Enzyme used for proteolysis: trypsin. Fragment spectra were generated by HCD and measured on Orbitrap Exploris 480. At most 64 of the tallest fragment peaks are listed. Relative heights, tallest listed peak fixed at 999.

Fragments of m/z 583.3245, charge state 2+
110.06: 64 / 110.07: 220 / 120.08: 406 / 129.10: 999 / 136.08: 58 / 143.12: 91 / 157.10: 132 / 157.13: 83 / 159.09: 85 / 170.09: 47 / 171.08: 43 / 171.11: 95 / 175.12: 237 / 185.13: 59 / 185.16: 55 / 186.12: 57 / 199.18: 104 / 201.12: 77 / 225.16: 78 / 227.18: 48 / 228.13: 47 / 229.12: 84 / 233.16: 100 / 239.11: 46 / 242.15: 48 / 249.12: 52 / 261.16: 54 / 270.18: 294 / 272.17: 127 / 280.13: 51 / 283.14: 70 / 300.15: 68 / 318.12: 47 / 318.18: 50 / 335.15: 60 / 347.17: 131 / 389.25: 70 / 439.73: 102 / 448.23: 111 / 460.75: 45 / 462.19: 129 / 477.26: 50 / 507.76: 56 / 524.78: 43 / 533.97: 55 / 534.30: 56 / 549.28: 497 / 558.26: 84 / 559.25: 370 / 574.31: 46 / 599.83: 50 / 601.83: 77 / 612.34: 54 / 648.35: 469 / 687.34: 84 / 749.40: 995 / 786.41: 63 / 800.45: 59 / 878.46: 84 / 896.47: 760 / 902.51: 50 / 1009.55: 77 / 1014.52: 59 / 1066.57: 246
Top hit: VGLFTVTLC[Carbamidomethyl]R
Posterior probability: 99%
Formula: C52H88N14O14S; Calculated monoisotopic mass: 1164.6325 Da; Precursor error: +1.7 ppm; Matched intensity: 67%; Backbone bonds with an ion: 9 of 9; Protein: Methyltransferase domain-containing protein (C0Q91_08445, A0A126Y565); Residues: 254-263; Order not shown by the fragments: none
Annotated peaks: 120.08 imm(F), 129.10 a2, 143.12 internal-GL-CO, 157.10 b2, 171.11 internal-GL, 175.12 y1, 201.12 internal-TV, 233.16 internal-LF-CO, 249.12 internal-FT, 261.16 internal-LF, 270.18 b3, 318.12 y2-NH3, 318.18 internal-GLF, 335.15 y2, 439.73 y7-H2O^2, 448.23 y3, 524.78 y9-H2O^2, 549.28 y4, 574.31 precursor-H2O^2, 648.35 y5, 749.40 y6, 878.46 y7-H2O, 896.47 y7, 1009.55 y8, 1066.57 y9